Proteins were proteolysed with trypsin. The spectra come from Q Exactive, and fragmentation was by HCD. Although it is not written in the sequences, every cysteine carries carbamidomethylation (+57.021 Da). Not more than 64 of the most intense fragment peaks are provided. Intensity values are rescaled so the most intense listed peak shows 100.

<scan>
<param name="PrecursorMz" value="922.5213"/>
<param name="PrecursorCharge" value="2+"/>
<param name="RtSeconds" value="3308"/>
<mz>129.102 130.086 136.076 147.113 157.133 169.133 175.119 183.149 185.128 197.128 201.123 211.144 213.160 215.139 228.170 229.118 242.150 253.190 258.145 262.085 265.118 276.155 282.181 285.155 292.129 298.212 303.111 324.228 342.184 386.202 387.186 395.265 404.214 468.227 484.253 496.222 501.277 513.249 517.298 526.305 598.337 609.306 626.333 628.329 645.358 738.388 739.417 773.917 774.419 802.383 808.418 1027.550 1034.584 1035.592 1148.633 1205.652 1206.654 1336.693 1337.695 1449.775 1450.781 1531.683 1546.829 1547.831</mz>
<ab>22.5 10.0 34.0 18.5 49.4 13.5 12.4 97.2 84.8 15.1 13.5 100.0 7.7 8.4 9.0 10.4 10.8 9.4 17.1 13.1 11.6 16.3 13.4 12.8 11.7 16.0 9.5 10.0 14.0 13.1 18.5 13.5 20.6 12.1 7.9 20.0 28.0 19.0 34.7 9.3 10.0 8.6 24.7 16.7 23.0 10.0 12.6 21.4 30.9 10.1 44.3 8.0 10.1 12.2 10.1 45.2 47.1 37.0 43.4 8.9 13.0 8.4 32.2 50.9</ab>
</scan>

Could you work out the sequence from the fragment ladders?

Precursor m/z 922.5213, charge 2+, neutral mass 1843.028 Da.

With water plus a proton (19.018) as the starting point, the y ladder from the C-terminus reads:
y1 147.113: +128.095 = K
y2 276.155: +129.042 = E
y3 404.214: +128.059 = Q
y4 517.298: +113.084 = L/I
y5 645.358: +128.060 = Q
y6 808.418: +163.060 = Y
y8 1034.584: +226.166 = perhaps L/I + L/I
y9 1148.633: +114.049 = N
y10 1205.652: +57.019 = G
y11 1336.693: +131.041 = M
y12 1449.775: +113.082 = L/I
y13 1546.829: +97.054 = P
How far from the last y ion to MH+? 297.21 = an open gap

b ladder as read from the N-terminus, with a proton (1.007) as the base:
b2 185.128: +184.121 = a gap, perhaps A + L/I
b3 298.212: +113.084 = L/I
b4 395.265: +97.053 = P

What the steps support is (184.121 Da)LPLMGN(226.166 Da)YQLQEK; they leave the rest open. Each L may be isoleucine.

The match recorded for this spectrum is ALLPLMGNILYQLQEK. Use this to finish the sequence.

The gap of 184.121 is AL, calculated 184.121.
The gap of 226.166 is IL, calculated 226.168.
The peptide's calculated mass is 1843.028 Da.

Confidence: firm
Peaks accounted for: 129.102 (y1-H2O), 130.086 (y1-NH3), 136.076 (imm. Y), 147.113 (y1), 157.133 (a2), 183.149 (internal LP-CO), 185.128 (b2), 211.144 (internal LP), 242.150 (internal QL), 258.145 (y2-H2O), 276.155 (y2), 285.155 (internal GNI), 292.129 (internal YQ), 298.212 (b3), 303.111 (internal MGN), 324.228 (internal LLP), 342.184 (internal PLM), 386.202 (y3-H2O), 387.186 (y3-NH3), 395.265 (b4), 404.214 (y3), 513.249 (internal PLMGN), 517.298 (y4), 626.333 (internal PLMGNI), 628.329 (y5-NH3), 645.358 (y5), 773.917 (y13++), 774.419 (y13++ M+1), 808.418 (y6), 1034.584 (y8), 1035.592 (y8 M+1), 1148.633 (y9), 1205.652 (y10), 1206.654 (y10 M+1), 1336.693 (y11), 1337.695 (y11 M+1), 1449.775 (y12), 1450.781 (y12 M+1), 1546.829 (y13), 1547.831 (y13 M+1)